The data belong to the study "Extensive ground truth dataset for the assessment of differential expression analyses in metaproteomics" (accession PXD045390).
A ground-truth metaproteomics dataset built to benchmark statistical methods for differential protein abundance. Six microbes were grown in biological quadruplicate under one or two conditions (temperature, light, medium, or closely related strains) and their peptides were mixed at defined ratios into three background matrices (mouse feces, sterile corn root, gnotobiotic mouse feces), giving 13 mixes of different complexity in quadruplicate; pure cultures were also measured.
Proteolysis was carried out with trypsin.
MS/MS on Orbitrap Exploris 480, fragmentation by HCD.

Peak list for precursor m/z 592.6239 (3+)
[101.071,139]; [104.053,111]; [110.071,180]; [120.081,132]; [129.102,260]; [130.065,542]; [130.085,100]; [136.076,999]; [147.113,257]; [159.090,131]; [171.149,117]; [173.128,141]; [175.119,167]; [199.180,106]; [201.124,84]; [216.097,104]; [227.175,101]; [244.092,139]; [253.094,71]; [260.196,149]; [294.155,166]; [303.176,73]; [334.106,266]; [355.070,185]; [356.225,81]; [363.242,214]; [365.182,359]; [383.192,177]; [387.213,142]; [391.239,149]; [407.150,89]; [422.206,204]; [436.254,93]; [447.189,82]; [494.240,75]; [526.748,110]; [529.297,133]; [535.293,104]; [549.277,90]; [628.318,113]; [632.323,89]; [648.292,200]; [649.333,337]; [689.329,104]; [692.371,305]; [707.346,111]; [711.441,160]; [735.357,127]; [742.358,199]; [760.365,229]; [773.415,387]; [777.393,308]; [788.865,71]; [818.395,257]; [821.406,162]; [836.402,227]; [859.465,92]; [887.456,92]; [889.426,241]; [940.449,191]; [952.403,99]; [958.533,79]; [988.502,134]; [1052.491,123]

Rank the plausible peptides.
GVHPASWTYQNIGSMK [0.99]

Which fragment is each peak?
101.07: Q immonium, 104.05: M immonium, 110.07: H immonium, 129.10: a(2)+, 130.09: y(1)-NH3+, 136.08: Y immonium, 147.11: y(1)+, 159.09: W immonium, 294.16: b(3)+, 365.18: y(3)+, 422.21: y(4)+, 535.29: y(5)+, 549.28: b(6)+, 649.33: y(6)+, 735.36: b(7)+, 760.37: y(7)-NH3+, 777.39: y(7)+, 818.40: b(8)-H2O+, 836.40: b(8)+, 940.45: y(8)+